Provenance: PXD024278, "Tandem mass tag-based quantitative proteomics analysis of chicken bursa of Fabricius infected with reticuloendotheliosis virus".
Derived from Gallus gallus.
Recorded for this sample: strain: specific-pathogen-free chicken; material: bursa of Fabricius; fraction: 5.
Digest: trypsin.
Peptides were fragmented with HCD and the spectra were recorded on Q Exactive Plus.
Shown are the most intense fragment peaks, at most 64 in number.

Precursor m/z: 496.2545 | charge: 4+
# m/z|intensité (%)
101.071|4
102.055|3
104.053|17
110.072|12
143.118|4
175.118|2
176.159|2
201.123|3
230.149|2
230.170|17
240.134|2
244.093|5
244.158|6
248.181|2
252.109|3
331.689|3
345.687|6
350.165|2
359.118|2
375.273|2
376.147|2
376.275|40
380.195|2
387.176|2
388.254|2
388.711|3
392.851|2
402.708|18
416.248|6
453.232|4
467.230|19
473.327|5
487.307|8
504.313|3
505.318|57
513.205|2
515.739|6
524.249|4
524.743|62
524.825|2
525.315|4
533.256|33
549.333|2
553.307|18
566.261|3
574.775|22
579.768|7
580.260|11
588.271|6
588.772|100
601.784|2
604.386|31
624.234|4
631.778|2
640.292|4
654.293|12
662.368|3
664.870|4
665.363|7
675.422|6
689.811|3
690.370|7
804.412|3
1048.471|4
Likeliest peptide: (+229.16)-WHHNEDQMAVEK(+229.16) - 99%
PTMs: a TMT 6/10/11-plex tag on the N-terminus and a TMT 6/10/11-plex tag on K12
Theoretical neutral mass: 1980.9882 Da
Error: +0.4 ppm
Bonds covered: 11 of 11
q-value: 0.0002
Measured neutral mass: 1980.989 Da
Residues the ladder does not order: none
Fragment ions: 101.071 immonium Q, 102.055 immonium E, 104.053 immonium M, 110.072 immonium H, 230.170 whole tag, 244.093 internal-NE, 244.158 y2-H2O^2+, 252.109 internal-HN, 345.687 b3^2+, 350.165 b6^3+, 359.118 internal-NED, 376.275 y1, 388.254 a1, 392.851 b7^3+, 402.708 b4^2+, 416.248 b1, 467.230 b5^2+, 487.307 y2-H2O, 505.318 y2, 515.739 b6-H2O^2+, 524.743 b6^2+, 525.315 a2, 553.307 b2, 579.768 b7-H2O^2+, 580.260 b7-NH3^2+, 588.772 b7^2+, 604.386 y3, 654.293 b8^2+, 662.368 a3, 675.422 y4, 689.811 b9^2+, 690.370 b3, 804.412 b4, 1048.471 b6